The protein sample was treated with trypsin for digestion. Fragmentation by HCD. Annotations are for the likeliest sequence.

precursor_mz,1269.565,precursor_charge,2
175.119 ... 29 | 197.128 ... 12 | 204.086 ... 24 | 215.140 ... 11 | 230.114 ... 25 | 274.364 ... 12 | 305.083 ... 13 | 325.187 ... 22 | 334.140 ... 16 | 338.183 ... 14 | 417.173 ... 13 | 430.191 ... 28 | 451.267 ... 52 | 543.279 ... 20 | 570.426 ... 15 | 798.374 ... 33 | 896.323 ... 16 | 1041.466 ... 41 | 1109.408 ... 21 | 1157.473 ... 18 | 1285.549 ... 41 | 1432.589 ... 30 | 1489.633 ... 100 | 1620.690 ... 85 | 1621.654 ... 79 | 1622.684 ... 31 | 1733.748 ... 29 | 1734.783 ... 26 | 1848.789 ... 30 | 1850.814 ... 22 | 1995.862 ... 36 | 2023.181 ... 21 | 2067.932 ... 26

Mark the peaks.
{"y1 +R": 175.119, "y2 +Y": 338.183, "y3 +L": 451.267, "y6 +TMD": 798.374, "y8 +NE": 1041.466, "y10 +ED": 1285.549, "y11 +F": 1432.589, "y12 +G": 1489.633, "y13 +M": 1620.690, "y14 +I": 1733.748, "y15 +D": 1848.789, "y16 +F": 1995.862, "b2 +LT": 215.140, "b5 +QEA": 543.279, "b2-H2O": 197.128, "b3-H2O": 325.187, "int. TQ": 230.114, "int. AFD": 334.140, "int. TQEA": 430.191}

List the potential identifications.
LTQEAFDIMGFEDNETMDLYR
Confidence: secure
Could also be: none close